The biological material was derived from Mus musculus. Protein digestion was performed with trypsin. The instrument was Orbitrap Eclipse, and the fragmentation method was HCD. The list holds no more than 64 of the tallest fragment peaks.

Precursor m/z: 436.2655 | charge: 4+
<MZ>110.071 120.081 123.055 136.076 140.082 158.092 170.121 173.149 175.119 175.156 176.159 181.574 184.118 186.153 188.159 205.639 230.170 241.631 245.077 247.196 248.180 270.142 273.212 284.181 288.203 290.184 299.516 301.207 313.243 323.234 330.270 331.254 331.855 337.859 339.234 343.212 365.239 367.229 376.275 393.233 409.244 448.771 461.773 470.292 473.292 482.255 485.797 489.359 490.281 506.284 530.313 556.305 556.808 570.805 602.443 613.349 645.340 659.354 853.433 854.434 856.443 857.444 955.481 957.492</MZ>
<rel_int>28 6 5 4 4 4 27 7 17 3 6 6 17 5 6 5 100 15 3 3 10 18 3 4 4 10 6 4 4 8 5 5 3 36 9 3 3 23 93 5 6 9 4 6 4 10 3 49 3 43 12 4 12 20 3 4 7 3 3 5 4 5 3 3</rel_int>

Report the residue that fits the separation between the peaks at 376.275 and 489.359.
Gap 113.084: leucine or isoleucine (L/I), residue mass 113.084.

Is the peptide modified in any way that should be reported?
Yes, specifically a TMT 6/10/11-plex tag on the N-terminus, a TMT 6/10/11-plex tag on K4 and a TMT 6/10/11-plex tag on K9.

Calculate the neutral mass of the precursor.
Mass (neutral) 1741.033 Da, computed as (m/z − 1.00728) × 4.

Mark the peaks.
230.170: whole tag
376.275: y1
489.359: y2
506.284: b5^2+
337.859: b5^3+
110.071: Imm-H
367.229: b1
570.805: b6^2+
270.142: b3^2+
184.118: b1^2+
241.631: b2^2+
530.313: internal DGK(tmt)
482.255: b2
448.771: b4^2+
339.234: a1
645.340: internal DGK(tmt)D
299.516: b4^3+
473.292: internal K(tmt)D
659.354: internal GK(tmt)DE
602.443: y3
245.077: internal DE

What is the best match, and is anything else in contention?
(tmt)-HDGK(tmt)DEIIK(tmt)
Probability: 99%

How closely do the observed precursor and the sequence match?
Calculation gives m/z 436.2658, hence an error of -0.8 ppm.

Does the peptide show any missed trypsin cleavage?
The number of missed sites is 1: after K4.